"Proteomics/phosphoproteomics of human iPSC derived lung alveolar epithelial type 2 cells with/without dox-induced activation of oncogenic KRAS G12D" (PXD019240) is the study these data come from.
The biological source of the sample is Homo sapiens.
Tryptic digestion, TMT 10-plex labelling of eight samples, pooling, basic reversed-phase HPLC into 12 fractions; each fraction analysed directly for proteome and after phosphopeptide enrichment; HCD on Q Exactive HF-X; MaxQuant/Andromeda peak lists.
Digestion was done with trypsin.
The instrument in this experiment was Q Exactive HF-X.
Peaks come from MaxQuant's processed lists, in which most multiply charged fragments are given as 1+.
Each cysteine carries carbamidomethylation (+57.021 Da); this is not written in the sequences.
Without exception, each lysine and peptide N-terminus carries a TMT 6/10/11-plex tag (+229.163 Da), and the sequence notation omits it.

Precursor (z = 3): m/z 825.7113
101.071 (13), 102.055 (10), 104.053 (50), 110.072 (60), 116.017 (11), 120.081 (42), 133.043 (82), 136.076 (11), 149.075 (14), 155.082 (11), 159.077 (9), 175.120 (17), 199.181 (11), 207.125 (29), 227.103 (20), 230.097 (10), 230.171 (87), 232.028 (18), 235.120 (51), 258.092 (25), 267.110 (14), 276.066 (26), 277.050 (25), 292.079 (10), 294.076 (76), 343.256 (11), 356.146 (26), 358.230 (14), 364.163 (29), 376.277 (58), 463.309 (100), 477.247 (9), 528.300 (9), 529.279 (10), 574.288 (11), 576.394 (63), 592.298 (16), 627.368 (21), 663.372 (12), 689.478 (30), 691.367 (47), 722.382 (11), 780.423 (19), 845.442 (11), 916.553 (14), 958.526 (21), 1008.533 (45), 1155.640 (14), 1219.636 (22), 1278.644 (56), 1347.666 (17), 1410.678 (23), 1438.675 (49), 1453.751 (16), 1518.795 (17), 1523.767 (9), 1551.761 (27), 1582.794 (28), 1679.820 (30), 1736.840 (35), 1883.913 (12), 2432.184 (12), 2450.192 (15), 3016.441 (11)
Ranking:
* QM[Oxidation]SVPGIFNPHEIPEEMCD | near certain
Mods: oxidation on M2
Formula: C103[13C]4H164N25[15N]O35S3
Calculated mass: 2474.1119 Da
Explained intensity: 45%
From protein: Exportin-1 (XPO1, O14980)
Identified fragments:
230.171  cleaved tag
133.043  Imm-C(cam)
294.076  y2
110.072  Imm-H
104.053  Imm-M
691.367  b4
120.081  Imm-F
364.163  internal-PHE
1582.794  b12
276.066  y2-18
356.146  internal-PEE
1219.636  b9
627.368  b4-64
958.526  b7
1518.795  b12-64
592.298  b3
1453.751  b11
1155.640  b9-64
358.230  b1
101.071  Imm-Q
663.372  a4
574.288  b3-18
845.442  b6
529.279  internal-PGIFN
102.055  Imm-E
528.300  b3-64
477.247  internal-PHEI